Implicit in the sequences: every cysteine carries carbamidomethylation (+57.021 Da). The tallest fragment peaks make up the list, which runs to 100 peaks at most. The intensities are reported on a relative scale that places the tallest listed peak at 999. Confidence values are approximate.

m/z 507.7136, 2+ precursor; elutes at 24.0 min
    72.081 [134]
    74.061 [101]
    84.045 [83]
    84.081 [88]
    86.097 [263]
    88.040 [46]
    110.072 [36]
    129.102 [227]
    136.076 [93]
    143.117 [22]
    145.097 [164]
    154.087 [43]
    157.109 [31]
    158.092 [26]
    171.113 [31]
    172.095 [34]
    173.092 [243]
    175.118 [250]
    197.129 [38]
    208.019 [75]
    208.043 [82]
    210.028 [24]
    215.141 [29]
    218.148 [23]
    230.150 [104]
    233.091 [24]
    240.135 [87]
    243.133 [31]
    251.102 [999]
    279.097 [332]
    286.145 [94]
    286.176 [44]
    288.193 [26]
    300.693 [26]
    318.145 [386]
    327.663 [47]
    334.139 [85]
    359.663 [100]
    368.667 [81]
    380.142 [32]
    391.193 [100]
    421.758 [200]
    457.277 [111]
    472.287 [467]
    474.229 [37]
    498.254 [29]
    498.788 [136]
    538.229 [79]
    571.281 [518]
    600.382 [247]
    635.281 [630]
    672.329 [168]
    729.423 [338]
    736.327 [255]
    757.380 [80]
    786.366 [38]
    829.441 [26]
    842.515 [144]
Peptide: DYTPM(ox)SER, near certain
Modifications: oxidation on M5 | Bonds covered: 5 of 7 | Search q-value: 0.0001 | From protein: Citrate synthase (RAM_43260, A0A9R0P6E0) | Species: Amycolatopsis mediterranei | Order not shown by the fragments: D1-Y2, S6-E7
Marked peaks: 175.118: y1 | 391.193: y3 | 538.229: y4 | 635.281: y5 | 318.145: y5++ | 736.327: y6 | 368.667: y6++ | 279.097: b2 | 380.142: b3 | 157.109: y1-H2O | 158.092: y1-NH3 | 474.229: y4-CH4SO | 571.281: y5-CH4SO | 286.145: y5-CH4SO++ | 672.329: y6-CH4SO | 359.663: y6-H2O++ | 88.040: a1 | 251.102: a2 | 74.061: imm(T) | 84.045: imm(E-H2O) | 136.076: imm(Y)
Probably co-isolated: TALEKPVTR, 2+, precursor 507.80. Ions: 173.092: b2 | 286.176: b3 | 472.287: y4 | 600.382: y5 | 729.423: y6

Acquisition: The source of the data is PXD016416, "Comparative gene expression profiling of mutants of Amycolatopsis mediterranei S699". Organism of origin: Amycolatopsis mediterranei S699. Recorded for this sample: material: cells. Digestion protease: trypsin. Analysis was carried out on Q Exactive.